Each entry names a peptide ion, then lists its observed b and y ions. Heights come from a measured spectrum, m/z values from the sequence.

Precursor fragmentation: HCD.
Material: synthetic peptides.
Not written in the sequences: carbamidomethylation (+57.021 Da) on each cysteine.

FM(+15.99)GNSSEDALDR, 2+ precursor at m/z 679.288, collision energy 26
175.1190, int 8 = y1
290.1459, int 8 = y2
295.1111, int 34 = b2
352.1326, int 5 = b3
403.2299, int 6 = y3
466.1755, int 7 = b4
474.2671, int 10 = y4
553.2075, int 3 = b5
589.2940, int 11 = y5
605.7538, int 16 = y11 2+
718.3366, int 10 = y6
805.3687, int 21 = y7
884.3091, int 2 = b8
892.4007, int 23 = y8
1006.4436, int 10 = y9
1063.4651, int 100 = y10
1210.5005, int 2 = y11

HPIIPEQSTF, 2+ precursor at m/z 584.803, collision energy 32
166.0863, int 49 = y1
235.1190, int 27 = b2
267.1339, int 36 = y2
279.6736, int 11 = b5 2+
344.1949, int 12 = b6 2+
348.2030, int 14 = b3
354.1660, int 3 = y3
408.2242, int 4 = b7 2+
451.7402, int 2 = b8 2+
461.2871, int 100 = b4
482.2245, int 1 = y4
558.3398, int 2 = b5
687.3824, int 43 = b6
708.3199, int 9 = y6
815.4410, int 27 = b7
902.4730, int 16 = b8
1003.5208, int 6 = b9

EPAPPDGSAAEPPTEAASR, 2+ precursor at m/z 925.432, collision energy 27
227.1026, int 1 = b2
395.1925, int 2 = b4
404.2252, int 2 = y4
728.3392, int 2 = y15 2+
731.3682, int 1 = y7
776.8655, int 100 = y16 2+
812.3841, int 4 = y17 2+
828.4210, int 35 = y8
957.4636, int 5 = y9
1022.4425, int 3 = b11
1028.5007, int 6 = y10
1099.5378, int 5 = y11
1186.5698, int 3 = y12
1243.5913, int 7 = y13
1358.6183, int 1 = y14
1455.6710, int 8 = y15
1552.7238, int 3 = y16
1623.7609, int 1 = y17

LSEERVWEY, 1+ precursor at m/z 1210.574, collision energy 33
201.1234, int 4 = b2
330.1660, int 4 = b3
459.2086, int 7 = b4
497.2031, int 4 = y3
615.3097, int 56 = b5
714.3781, int 14 = b6
752.3726, int 44 = y5
881.4152, int 100 = y6
900.4574, int 12 = b7
1010.4578, int 6 = y7
1029.5000, int 63 = b8
1097.4899, int 4 = y8

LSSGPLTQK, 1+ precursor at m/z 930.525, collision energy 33
147.1128, int 17 = y1
275.1714, int 25 = y2
345.1768, int 14 = b4
376.2191, int 100 = y3
442.2296, int 27 = b5
555.3137, int 15 = b6
586.3559, int 85 = y5
643.3774, int 77 = y6
656.3614, int 26 = b7
730.4094, int 78 = y7
784.4199, int 17 = b8
817.4414, int 36 = y8

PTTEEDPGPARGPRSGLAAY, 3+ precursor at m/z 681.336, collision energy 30
182.0812, int 3 = y1
199.1077, int 9 = b2
253.1183, int 1 = y2
429.1980, int 2 = b4
673.2675, int 12 = b6
685.3704, int 100 = y14 2+
742.8839, int 2 = y15 2+
807.4052, int 4 = y16 2+
871.9265, int 4 = y17 2+
922.4503, int 18 = y18 2+
930.9636, int 1 = b19 2+
972.9741, int 12 = y19 2+

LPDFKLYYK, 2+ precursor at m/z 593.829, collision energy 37
147.1128, int 100 = y1
211.1441, int 18 = b2
310.1761, int 55 = y2
326.1711, int 14 = b3
357.7129, int 5 = y5 2+
431.2471, int 15 = y6 2+
473.2395, int 58 = y3
488.7606, int 9 = y7 2+
537.2869, int 89 = y8 2+
586.3235, int 40 = y4
601.3344, int 39 = b5
714.4185, int 43 = y5
861.4869, int 47 = y6
976.5139, int 54 = y7
1073.5667, int 23 = y8

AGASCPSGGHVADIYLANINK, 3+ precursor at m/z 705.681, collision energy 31
129.0659, int 26 = b2
131.0815, int 3 = y2 2+
147.1128, int 12 = y1
200.1030, int 26 = b3
261.1557, int 38 = y2
287.1350, int 14 = b4
374.2398, int 11 = y3
441.6798, int 3 = b10 2+
447.1656, int 8 = b5
488.2827, int 19 = y4
559.3198, int 23 = y5
584.2460, int 5 = b13 2+
672.4039, int 18 = y6
685.8750, int 5 = y12 2+
722.3197, int 10 = b15 2+
742.8964, int 4 = y14 2+
786.4125, int 12 = y15 2+
834.9388, int 100 = y16 2+
882.3523, int 5 = b10
914.9542, int 14 = y17 2+
948.5513, int 10 = y8
958.4702, int 13 = y18 2+
993.9887, int 4 = y19 2+
1022.4995, int 2 = y20 2+
1063.5782, int 13 = y9
1134.6154, int 24 = y10
1167.4847, int 3 = b13
1233.6837, int 11 = y11
1280.5688, int 2 = b14

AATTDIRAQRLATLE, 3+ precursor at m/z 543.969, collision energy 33
143.0815, int 17 = b2
148.0604, int 24 = y1
244.1292, int 3 = b3
261.1445, int 4 = y2
529.3093, int 3 = y9 2+
585.8513, int 70 = y10 2+
634.8571, int 5 = b12 2+
643.3647, int 19 = y11 2+
685.3810, int 7 = b13 2+
693.8886, int 31 = y12 2+
741.9230, int 4 = b14 2+
744.4125, int 100 = y13 2+
779.9310, int 20 = y14 2+
901.5101, int 2 = y8

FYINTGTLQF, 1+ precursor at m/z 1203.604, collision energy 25
294.1448, int 58 = y2
311.1390, int 46 = b2
407.2289, int 23 = y3
424.2231, int 38 = b3
538.2660, int 37 = b4
565.2980, int 25 = y5
639.3137, int 73 = b5
666.3457, int 98 = y6
696.3351, int 31 = b6
797.3828, int 85 = b7
910.4669, int 100 = b8
1038.5255, int 90 = b9
1056.5360, int 4 = y9

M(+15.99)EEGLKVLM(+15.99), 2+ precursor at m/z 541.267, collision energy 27
166.0532, int 97 = y1
277.0853, int 65 = b2
279.1373, int 48 = y2
378.2057, int 10 = y3
402.2020, int 2 = b7 2+
406.1279, int 46 = b3
458.7440, int 5 = b8 2+
463.1493, int 8 = b4
467.7493, int 3 = y8 2+
506.3007, int 39 = y4
576.2334, int 13 = b5
619.3848, int 14 = y5
676.4062, int 100 = y6
704.3284, int 8 = b6
803.3968, int 31 = b7
805.4488, int 95 = y7
916.4808, int 56 = b8
934.4914, int 24 = y8

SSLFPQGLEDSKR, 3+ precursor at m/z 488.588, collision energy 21
175.0713, int 10 = b2
288.1554, int 9 = b3
435.2238, int 5 = b4
466.7434, int 2 = y8 2+
515.2698, int 100 = y9 2+
588.8040, int 54 = y10 2+
634.3155, int 2 = y5
645.3461, int 31 = y11 2+
688.8621, int 5 = y12 2+
804.4210, int 2 = y7
1029.5323, int 2 = y9